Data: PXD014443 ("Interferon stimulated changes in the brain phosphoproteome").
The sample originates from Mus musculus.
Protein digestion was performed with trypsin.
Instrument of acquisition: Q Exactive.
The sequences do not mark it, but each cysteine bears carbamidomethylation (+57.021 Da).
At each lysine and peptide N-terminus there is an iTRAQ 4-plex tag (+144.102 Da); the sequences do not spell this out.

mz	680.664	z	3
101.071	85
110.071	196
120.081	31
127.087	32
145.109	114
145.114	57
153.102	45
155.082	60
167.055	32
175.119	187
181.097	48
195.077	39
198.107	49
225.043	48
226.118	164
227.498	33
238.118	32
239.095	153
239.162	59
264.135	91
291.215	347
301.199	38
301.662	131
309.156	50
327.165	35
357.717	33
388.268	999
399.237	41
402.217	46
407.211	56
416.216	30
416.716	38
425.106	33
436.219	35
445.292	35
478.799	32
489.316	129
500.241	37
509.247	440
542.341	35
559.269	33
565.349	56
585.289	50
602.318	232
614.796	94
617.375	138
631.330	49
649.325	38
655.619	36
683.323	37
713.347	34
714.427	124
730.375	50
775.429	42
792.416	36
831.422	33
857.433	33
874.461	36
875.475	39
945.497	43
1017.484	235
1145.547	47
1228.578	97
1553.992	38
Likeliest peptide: RWDQTADQT[+79.9663]PGATPK, 99%
Modifications: phosphorylation on T9; Explained intensity: 68%; Bond coverage: 10 of 14; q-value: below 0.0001; Protein match: Splicing factor 3B subunit 1 (Sf3b1, Q99NB9); Protein positions: 199-213; Stretches of unproven order: R1-D3, A6-D7, G11-A12
What each peak is:
- 291.215: y1
- 388.268: y2
- 489.316: y3
- 617.375: y5
- 714.427: y6
- 357.717: y6^2
- 602.318: b3
- 301.662: b3^2
- 730.375: b4
- 831.422: b5
- 416.216: b5^2
- 1017.484: b7
- 509.247: b7^2
- 1145.547: b8
- 542.341: y4-18
- 399.237: y7-98^2
- 585.289: b3-17
- 713.347: b4-17
- 407.211: b5-18^2
- 500.241: b7-18^2
- 1228.578: b9-98
- 614.796: b9-98^2
- 127.087: internal PG-28
- 155.082: internal PG
- 226.118: internal PGA
- 327.165: internal PGAT
- 425.106: internal DQT[+79.9663]
- 101.071: imm(Q)
- 145.109: tag ion